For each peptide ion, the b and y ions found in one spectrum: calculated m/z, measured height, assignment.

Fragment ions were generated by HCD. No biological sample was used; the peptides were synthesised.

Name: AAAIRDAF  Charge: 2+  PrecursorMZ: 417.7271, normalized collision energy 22
- 692.373 [100] [y6]
- 143.081 [36] [b2]
- 621.336 [25] [y5]
- 669.368 [16] [b7]
- 166.086 [14] [y1]
- 508.251 [14] [y4]
- 763.410 [14] [y7]
- 346.690 [12] [y6(2+)]
- 214.119 [9] [b3]
- 382.208 [5] [y7(2+)]
- 598.331 [5] [b6]
- 335.188 [2] [b7(2+)]
- 327.203 [1] [b4]
- 483.304 [1] [b5]

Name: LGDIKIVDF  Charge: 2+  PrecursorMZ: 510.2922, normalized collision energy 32
- 166.086 [100] [y1]
- 527.319 [62] [b5]
- 281.113 [58] [y2]
- 286.140 [52] [b3]
- 906.493 [43] [y8]
- 640.403 [38] [b6]
- 171.113 [35] [b2]
- 854.498 [27] [b8]
- 621.361 [25] [y5]
- 739.471 [23] [b7]
- 849.472 [20] [y7]
- 734.445 [15] [y6]
- 399.224 [11] [b4]
- 493.266 [4] [y4]

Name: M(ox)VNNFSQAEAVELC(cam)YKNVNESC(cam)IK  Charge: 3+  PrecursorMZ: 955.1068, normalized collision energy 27
- 1121.528 [100] [y19(2+)]
- 247.111 [88] [b2]
- 622.265 [74] [b5]
- 1013.982 [44] [y17(2+)]
- 1309.105 [42] [y22(2+)]
- 361.154 [40] [b3]
- 1195.062 [40] [y20(2+)]
- 507.260 [39] [y4]
- 963.456 [39] [y8]
- 475.197 [32] [b4]
- 750.345 [28] [y6]
- 913.942 [28] [y15(2+)]
- 1078.012 [28] [y18(2+)]
- 978.464 [25] [y16(2+)]
- 1252.083 [23] [y21(2+)]
- 1414.645 [23] [y11]
- 1254.615 [21] [y10]
- 764.368 [19] [y12(2+)]
- 828.890 [19] [y13(2+)]
- 1656.772 [19] [y13]
- 1527.729 [16] [y12]
- 147.113 [14] [y1]
- 707.826 [14] [y11(2+)]
- 1091.551 [14] [y9]
- 636.302 [12] [y5]
- 546.279 [11] [y9(2+)]
- 878.424 [11] [y14(2+)]
- 260.197 [9] [y2]
- 420.228 [9] [y3]
- 849.413 [9] [y7]
- 837.356 [7] [b7]
- 1755.840 [7] [y14]
- 908.393 [5] [b8]
- 1037.436 [5] [b9]
- 1114.509 [5] [b19(2+)]
- 1449.668 [5] [b13]